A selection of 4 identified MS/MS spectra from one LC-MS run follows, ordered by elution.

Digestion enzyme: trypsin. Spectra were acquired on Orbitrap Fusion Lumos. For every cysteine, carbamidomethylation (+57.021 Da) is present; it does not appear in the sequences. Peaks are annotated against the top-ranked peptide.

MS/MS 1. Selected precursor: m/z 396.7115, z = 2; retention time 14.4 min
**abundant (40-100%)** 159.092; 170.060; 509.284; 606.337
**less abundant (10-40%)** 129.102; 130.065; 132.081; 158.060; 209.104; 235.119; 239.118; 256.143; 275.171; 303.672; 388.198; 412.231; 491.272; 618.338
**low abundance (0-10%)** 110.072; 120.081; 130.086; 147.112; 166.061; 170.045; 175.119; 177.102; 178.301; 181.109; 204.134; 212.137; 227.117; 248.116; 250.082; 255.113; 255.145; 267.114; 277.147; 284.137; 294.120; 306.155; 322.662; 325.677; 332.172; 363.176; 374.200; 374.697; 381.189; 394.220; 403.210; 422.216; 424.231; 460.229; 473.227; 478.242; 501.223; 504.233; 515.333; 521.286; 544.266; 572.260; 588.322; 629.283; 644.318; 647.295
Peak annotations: 110.072 [immonium H], 129.102 [y1-H2O], 130.086 [y1-NH3], 147.112 [y1], 159.092 [immonium W], 181.109 [internal HA-CO], 204.134 [y2], 209.104 [internal HA], 235.119 [internal PH], 255.145 [y5 2+], 256.143 [a2], 275.171 [y3], 284.137 [b2], 303.672 [y6 2+], 306.155 [internal PHA], 332.172 [internal PPH], 363.176 [b3-H2O], 381.189 [b3], 388.198 [parent-NH3 2+], 394.220 [y4-H2O], 403.210 [internal PPHA], 412.231 [y4], 460.229 [internal PPHAG], 509.284 [y5], 606.337 [y6]
Likeliest peptide: WPPHAGK, 99%
Elemental formula: C38H53N11O8
Matched intensity: 57%
Taxon: Mus musculus

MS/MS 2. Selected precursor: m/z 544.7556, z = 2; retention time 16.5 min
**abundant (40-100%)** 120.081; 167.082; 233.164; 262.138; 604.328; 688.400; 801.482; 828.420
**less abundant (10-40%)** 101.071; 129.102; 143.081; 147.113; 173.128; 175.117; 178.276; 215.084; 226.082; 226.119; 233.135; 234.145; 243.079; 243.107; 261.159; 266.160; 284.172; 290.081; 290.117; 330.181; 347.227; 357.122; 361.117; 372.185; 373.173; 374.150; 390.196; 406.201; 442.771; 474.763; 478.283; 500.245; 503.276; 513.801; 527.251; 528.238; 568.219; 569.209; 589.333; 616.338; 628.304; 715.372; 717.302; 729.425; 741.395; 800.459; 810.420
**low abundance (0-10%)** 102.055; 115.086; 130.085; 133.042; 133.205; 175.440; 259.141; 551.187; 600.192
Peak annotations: 101.071 [immonium Q], 129.102 [y1-H2O], 130.085 [y1-NH3], 147.113 [y1], 215.084 [a2], 243.079 [b2], 262.138 [y2], 357.122 [b3], 372.185 [y3-H2O], 373.173 [y3-NH3], 374.150 [internal MNQ], 390.196 [y3], 503.276 [y4], 568.219 [b5-H2O], 604.328 [y5], 828.420 [y7-H2O]
Likeliest peptide: (pyro)-QMNQTLQDK, 98%
Elemental formula: C44H73N13O17S
Matched intensity: 32%

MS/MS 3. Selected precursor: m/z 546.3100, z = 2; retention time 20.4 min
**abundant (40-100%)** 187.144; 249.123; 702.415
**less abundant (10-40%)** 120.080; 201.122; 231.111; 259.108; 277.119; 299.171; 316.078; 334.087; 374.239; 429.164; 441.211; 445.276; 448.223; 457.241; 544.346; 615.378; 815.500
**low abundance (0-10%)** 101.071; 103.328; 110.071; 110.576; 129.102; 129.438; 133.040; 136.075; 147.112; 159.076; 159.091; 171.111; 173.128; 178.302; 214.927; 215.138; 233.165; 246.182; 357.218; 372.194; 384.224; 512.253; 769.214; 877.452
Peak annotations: 101.071 [immonium Q], 120.080 [immonium F], 129.102 [y1-H2O], 147.112 [y1], 159.076 [internal SA], 171.111 [internal AV], 173.128 [internal IS-CO], 201.122 [internal IS], 246.182 [y2], 249.123 [a2], 259.108 [b2-H2O], 277.119 [b2], 299.171 [internal VAQ], 357.218 [y3-NH3], 372.194 [b3-H2O], 374.239 [y3], 445.276 [y4], 544.346 [y5], 615.378 [y6], 702.415 [y7], 815.500 [y8]
Likeliest peptide: EFISAVAQVK, 99%
Elemental formula: C50H82N12O15
Matched intensity: 63%

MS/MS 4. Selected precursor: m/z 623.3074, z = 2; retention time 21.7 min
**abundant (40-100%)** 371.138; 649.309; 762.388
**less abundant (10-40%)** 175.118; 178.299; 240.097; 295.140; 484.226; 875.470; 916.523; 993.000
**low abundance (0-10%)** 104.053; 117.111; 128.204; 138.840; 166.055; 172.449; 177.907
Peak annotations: 104.053 [immonium M], 175.118 [y1], 240.097 [b2], 371.138 [b3], 484.226 [b4], 649.309 [y5], 762.388 [y6], 875.470 [y7]
Likeliest peptide: (pyro)-QQMLISCVQR, 99%
Elemental formula: C51H88N16O16S2
Matched intensity: 74%